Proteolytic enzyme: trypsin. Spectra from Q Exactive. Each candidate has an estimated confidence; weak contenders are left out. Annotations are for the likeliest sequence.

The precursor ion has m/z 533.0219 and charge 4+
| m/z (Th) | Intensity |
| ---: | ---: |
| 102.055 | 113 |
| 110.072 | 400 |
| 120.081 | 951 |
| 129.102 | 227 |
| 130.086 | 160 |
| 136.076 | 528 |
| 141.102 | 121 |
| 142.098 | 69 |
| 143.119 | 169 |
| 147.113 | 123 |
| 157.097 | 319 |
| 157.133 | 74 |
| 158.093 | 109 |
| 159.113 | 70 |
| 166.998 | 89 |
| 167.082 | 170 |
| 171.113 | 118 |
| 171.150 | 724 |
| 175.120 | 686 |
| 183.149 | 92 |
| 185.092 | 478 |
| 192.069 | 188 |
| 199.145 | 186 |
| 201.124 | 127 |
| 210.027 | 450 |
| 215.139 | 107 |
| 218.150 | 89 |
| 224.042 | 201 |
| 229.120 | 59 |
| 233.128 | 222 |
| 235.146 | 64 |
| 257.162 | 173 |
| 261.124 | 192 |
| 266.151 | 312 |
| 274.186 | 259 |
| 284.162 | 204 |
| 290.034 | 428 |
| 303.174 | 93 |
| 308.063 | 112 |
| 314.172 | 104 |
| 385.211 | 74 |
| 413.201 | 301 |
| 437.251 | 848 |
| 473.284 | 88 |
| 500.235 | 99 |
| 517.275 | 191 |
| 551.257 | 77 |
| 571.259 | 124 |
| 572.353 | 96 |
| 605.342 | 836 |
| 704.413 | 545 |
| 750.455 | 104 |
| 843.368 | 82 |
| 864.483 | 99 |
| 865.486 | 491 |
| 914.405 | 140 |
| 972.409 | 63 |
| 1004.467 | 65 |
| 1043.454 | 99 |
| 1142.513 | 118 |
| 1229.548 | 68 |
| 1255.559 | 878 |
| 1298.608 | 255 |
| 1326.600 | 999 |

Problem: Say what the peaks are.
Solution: 175.120 y(1), 274.186 y(2), 437.251 y(3), 605.342 y(5), 303.174 y(5) 2+, 704.413 y(6), 185.092 b(2), 284.162 b(3), 413.201 b(4), 500.235 b(5), 1004.467 b(9), 571.259 b(10) 2+, 1255.559 b(11), 1326.600 b(12), 158.093 y(1)-NH3, 257.162 y(2)-NH3, 517.275 y(4)-NH3, 167.082 b(2)-H2O, 266.151 b(3)-H2O, 157.097 a(2), 385.211 a(4), 1298.608 a(12), 143.119 internal AV-CO, 171.113 internal AV, 171.150 internal VV-CO, 199.145 internal VV, 201.124 internal VE-CO, 229.120 internal VE, 233.128 internal PY-CO, 261.124 internal PY, 102.055 imm(E), 110.072 imm(H), 120.081 imm(F), 136.076 imm(Y)

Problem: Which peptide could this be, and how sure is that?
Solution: PSVESFELDHNAVVAPYVR
How sure: 0.99

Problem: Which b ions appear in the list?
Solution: b2, b3, b4, b5, b9, b10, b11 and b12.

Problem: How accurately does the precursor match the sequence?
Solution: A theoretical m/z of 533.0220 puts the error at -0.2 ppm.

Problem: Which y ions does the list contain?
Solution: y1, y2, y3, y5 and y6.